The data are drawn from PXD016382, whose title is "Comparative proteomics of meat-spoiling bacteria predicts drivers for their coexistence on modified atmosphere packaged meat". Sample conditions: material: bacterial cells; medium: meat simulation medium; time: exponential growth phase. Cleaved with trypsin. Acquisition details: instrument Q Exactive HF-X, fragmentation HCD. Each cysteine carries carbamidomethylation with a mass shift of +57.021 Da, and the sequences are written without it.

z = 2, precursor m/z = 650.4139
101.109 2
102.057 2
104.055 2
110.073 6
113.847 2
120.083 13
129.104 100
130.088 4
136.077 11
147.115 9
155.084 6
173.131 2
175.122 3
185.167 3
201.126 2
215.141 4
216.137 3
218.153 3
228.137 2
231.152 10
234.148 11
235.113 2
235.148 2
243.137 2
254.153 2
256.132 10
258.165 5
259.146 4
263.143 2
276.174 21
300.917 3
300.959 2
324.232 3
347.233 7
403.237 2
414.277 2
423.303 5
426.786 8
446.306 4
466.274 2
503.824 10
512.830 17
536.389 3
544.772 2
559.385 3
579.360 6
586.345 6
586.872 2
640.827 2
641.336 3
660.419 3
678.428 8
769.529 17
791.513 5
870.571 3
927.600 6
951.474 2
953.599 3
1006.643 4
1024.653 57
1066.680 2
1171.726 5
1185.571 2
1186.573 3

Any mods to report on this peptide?
No modification to report.

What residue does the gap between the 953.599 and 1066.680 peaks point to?
Spacing 113.081 -> leucine or isoleucine (L/I), residue mass 113.084.

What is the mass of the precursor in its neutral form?
1298.813 Da, calculated as (m/z − 1.00728) × 2.

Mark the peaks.
y1 +K = 147.115, y2 +S = 234.148, y3 +I = 347.233, y4 +V = 446.306, y5 +L = 559.385, y7 +PI = 769.529, y8 +T = 870.571, y9 +G = 927.600, y10 +P = 1024.653, y10(2+) = 512.830, y11 +F = 1171.726, b2 +KF = 276.174, b9 = 953.599, b10 +I = 1066.680, y1-H2O = 129.104, y1-NH3 = 130.088, y2-H2O = 216.137, y8-H2O(2+) = 426.786, y10-H2O = 1006.643, y10-H2O(2+) = 503.824, b2-H2O = 258.165, b2-NH3 = 259.146, a1 = 101.109, int. PG = 155.084, int. IS-CO = 173.131, int. IS = 201.126, int. PGT = 256.132, int. PIL = 324.232, int. PILV = 423.303, int. PGTPI = 466.274, int. PILVI = 536.389, int. PGTPIL = 579.360, immonium F = 120.083

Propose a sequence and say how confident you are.
KFPGTPILVISK
Estimated confidence: secure
Lower-ranked matches: none in contention

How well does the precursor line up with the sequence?
Calc. m/z 650.4054, error +13.1 ppm.

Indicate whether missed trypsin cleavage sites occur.
The chain stayed uncut after K1, which makes 1.